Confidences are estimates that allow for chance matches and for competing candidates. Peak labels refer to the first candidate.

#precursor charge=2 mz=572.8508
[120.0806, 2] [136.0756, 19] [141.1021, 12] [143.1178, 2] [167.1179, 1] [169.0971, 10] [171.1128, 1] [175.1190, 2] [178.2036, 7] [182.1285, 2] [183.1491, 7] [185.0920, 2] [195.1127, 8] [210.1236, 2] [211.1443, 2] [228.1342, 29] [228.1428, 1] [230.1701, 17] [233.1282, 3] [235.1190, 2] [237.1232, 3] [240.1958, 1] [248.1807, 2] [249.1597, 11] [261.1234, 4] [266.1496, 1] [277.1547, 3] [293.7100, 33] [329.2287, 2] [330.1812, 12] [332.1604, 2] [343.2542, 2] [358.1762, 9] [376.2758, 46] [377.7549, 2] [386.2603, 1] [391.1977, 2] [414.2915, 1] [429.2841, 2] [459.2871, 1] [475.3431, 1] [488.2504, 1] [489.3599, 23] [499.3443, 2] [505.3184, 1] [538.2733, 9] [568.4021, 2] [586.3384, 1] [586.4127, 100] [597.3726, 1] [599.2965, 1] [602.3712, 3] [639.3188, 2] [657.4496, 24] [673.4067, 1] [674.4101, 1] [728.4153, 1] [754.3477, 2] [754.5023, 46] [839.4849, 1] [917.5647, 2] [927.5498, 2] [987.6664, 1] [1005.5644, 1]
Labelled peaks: 376.28 [y1], 489.36 [y2], 657.45 [y4], 329.23 [y4^2], 754.50 [y5], 377.75 [y5^2], 277.15 [b2], 391.20 [b3], 488.25 [b4], 639.32 [b6-NH3], 249.16 [a2], 266.15 [internal PPA], 136.08 [immonium Y], 230.17 [tag ion]
Sequences that fit: {"YLNPPALK(+229.16)": 0.55, "YLPNPALK(+229.16)": 0.10, "YLPNAPLK(+229.16)": 0.05}

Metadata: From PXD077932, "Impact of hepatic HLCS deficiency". Biological source: Mus musculus. Protein digestion was performed with trypsin. MS/MS on Orbitrap Fusion Lumos, fragmentation by HCD.